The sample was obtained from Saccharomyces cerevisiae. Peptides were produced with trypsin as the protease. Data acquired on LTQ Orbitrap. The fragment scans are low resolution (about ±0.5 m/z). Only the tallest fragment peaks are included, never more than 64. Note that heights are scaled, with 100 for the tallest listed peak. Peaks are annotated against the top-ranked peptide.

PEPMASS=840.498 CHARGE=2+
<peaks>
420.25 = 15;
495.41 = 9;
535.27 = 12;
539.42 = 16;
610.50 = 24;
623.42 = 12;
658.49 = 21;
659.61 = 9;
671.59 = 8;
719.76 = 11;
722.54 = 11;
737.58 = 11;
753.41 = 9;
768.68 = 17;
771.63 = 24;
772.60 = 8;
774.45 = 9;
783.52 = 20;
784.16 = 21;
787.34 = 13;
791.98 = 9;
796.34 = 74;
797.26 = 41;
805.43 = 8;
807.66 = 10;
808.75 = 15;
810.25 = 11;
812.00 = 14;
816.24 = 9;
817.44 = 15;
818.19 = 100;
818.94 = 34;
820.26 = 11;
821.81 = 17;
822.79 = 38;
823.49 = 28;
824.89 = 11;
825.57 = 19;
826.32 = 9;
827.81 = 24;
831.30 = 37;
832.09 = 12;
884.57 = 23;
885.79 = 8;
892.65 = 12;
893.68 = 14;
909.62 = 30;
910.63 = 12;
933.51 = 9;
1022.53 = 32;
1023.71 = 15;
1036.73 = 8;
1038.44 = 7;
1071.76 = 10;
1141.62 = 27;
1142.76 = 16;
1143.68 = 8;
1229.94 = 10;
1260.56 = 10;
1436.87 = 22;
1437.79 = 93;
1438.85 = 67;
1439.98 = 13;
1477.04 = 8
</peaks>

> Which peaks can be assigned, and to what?
539.42 y5 | 610.50 y6 +A | 796.34 y7 +W | 909.62 y8 +I | 1022.53 y9 +I | 783.52 y14^2 | 812.00 y15^2 +G | 658.49 b7 | 771.63 b8 +I | 884.57 b9 +I | 1141.62 b11 +WA | 892.65 y8-NH3 | 753.41 b8-H2O | 831.30 prec-H2O^2 | 659.61 b7 iso1 | 772.60 b8 iso1 | 797.26 y7 iso1 | 910.63 y8 iso1 | 1023.71 y9 iso1 | 1142.76 b11 iso1

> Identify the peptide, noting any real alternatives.
GGK(+6)PAQLIIWALSEGK(+6)
Probability correct: 0.99

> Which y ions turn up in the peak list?
y5, y6, y7, y8, y9, y14 and y15.